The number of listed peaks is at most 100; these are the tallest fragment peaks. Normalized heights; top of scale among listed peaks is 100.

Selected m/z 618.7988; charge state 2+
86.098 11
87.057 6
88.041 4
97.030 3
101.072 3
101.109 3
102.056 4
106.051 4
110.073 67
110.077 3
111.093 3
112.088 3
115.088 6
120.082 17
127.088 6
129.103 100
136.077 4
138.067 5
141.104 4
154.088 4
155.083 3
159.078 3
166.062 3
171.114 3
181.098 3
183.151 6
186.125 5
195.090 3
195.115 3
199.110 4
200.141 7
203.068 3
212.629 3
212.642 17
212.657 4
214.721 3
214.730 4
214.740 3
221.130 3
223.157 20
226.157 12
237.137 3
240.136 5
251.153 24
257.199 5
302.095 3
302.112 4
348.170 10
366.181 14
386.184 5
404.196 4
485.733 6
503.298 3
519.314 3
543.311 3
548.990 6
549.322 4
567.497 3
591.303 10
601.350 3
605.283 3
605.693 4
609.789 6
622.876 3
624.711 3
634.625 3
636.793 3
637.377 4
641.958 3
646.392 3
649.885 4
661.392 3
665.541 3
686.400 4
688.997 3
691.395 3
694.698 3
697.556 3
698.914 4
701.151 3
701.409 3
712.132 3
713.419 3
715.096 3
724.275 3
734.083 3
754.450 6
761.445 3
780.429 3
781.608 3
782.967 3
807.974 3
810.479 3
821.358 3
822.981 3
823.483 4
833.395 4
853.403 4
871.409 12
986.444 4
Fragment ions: 404.196 y3, 871.409 y7, 986.444 y8, 251.153 b2, 366.181 b3, 833.395 b7, 485.733 b8++, 386.184 y3-H2O, 853.403 y7-H2O, 348.170 b3-H2O, 223.157 a2, 609.789 p-H2O++, 605.283 internal PQNQH, 86.098 imm. L/I, 87.057 imm. N, 88.041 imm. D, 101.072 imm. Q, 110.073 imm. H, 120.082 imm. F
Top hit: HLDPQNQHTF - confident, 99%
Molecular formula: C54H77N17O17
Calculated mass: 1235.5683 Da
Mass error: +11.9 ppm
Share of listed intensity explained: 35%
Backbone bonds with an ion: 4 of 9
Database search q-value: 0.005
Protein: Nucleobindin-1 (NUCB1, Q02818)
Species: Homo sapiens
Observed mass: 1235.583 Da
Order not fixed by the main ion series: H1-L2, P4-Q7, T9-F10

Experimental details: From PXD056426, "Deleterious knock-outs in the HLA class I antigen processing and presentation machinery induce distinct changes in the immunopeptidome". Sample from Homo sapiens. Recorded for this sample: strain: HAP1; material: cultured cells; extract: HLA class I immunopeptides (W6/32 immunoprecipitation). Enzyme: none (no digestion step). Fragmentation: HCD; instrument: Q Exactive HF.